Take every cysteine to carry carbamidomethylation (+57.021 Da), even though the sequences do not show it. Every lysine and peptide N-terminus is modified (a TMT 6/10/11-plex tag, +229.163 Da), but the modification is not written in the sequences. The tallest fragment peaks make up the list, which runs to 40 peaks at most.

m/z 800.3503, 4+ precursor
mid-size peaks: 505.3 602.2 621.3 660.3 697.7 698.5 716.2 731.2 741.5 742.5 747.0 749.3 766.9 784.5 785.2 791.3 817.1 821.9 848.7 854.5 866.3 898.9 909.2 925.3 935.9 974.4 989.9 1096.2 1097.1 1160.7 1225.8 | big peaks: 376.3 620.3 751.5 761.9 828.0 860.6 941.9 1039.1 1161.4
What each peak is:
- y1+, 376.3
- y2+, 505.3
- y3+, 620.3
- y4+, 749.3
- b5+, 716.2
- b9++, 697.7
- b10++, 761.9
- b13++, 974.4
- b14++, 1039.1
- b15++, 1096.2
- b16++, 1161.4
- b17++, 1225.8
- y3-H2O+, 602.2
- y4-H2O+, 731.2
- b6-H3PO4+, 785.2
- b13-H3PO4++, 925.3
- b14-H3PO4++, 989.9
- y3+ isotope, 621.3
Proposed peptides:
- NGSLDS[Phospho]PGKQDT[Phospho]EEDEEEDEK: likely
- NGS[Phospho]LDSPGKQDT[Phospho]EEDEEEDEK: unlikely
- NGS[Phospho]LDS[Phospho]PGKQDTEEDEEEDEK: unlikely
Too few site-determining ions to place the modification firmly.
Protein: Nuclear migration protein nudC (NUDC, Q9Y266) | Species: Homo sapiens | Measured neutral mass: 3197.372 Da

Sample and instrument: The sample material stems from Homo sapiens. Sample details: strain: HEK293T; material: cells; extract: phosphopeptide enrichment (Fe-NTA); fraction: 1. Proteolytic enzyme: trypsin. MS/MS on Orbitrap Fusion Lumos, fragmentation by CID. Low-resolution MS/MS; allow 0.5 m/z on fragment masses.